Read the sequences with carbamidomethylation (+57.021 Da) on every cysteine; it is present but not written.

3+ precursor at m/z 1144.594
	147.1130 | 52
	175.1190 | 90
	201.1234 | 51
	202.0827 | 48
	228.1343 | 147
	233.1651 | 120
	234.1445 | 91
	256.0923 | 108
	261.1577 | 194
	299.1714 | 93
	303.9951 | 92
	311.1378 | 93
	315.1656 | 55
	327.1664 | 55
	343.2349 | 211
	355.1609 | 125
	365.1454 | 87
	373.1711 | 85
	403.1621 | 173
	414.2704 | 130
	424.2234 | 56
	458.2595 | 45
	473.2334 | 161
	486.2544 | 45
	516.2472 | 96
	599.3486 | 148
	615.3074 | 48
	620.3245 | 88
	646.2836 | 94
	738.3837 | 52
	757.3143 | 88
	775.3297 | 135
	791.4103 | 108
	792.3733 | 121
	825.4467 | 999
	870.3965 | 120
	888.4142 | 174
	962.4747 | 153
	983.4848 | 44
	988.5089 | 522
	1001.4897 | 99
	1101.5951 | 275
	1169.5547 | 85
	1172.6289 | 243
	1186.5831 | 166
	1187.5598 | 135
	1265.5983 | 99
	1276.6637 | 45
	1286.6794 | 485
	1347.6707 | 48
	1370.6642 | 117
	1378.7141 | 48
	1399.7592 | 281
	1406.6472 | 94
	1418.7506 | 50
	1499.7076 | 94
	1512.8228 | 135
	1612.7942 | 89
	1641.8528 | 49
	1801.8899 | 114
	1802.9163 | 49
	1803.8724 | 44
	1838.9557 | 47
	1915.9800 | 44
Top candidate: LFYSNIQTVINNWLLIEGHTIGIGDSIADSK
Est. probability: 90%
Modified residues: none; Chemical formula: C156H243N39O48; Matched intensity: 25%; Bonds covered: 12 of 30; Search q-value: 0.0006; From protein: DNA-directed RNA polymerase II subunit RPB1 (POLR2A, P24928); Taxon: Homo sapiens; Measured neutral mass: 3430.760 Da; Order not shown by the fragments: L1-F2, S4-I6, Q7-W13, G18-I21, G22-I23, G24-D25, S26-D29
Labelled peaks:
261.1577	b2
888.4142	y9-NH3
473.2334	y10-NH3^2
962.4747	y10
228.1343	int GIG
792.3733	y8
233.1651	a2
1370.6642	y14
1499.7076	y15
234.1445	y2
1612.7942	y16
620.3245	y6
365.1454	int YSN
373.1711	int IGDS
424.2234	b3
315.1656	int SNI
738.3837	b6
147.1130	y1
1802.9163	b15-NH3
1838.9557	y18
1276.6637	b11-NH3

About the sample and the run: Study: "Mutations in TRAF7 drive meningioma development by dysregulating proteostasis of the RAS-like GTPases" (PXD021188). The origin of the sample is Homo sapiens. The sample: material: primary meningeal cells; extract: tryptic digest, total proteome. The proteins underwent trypsin digestion. What were the spectra measured on? Q Exactive HF.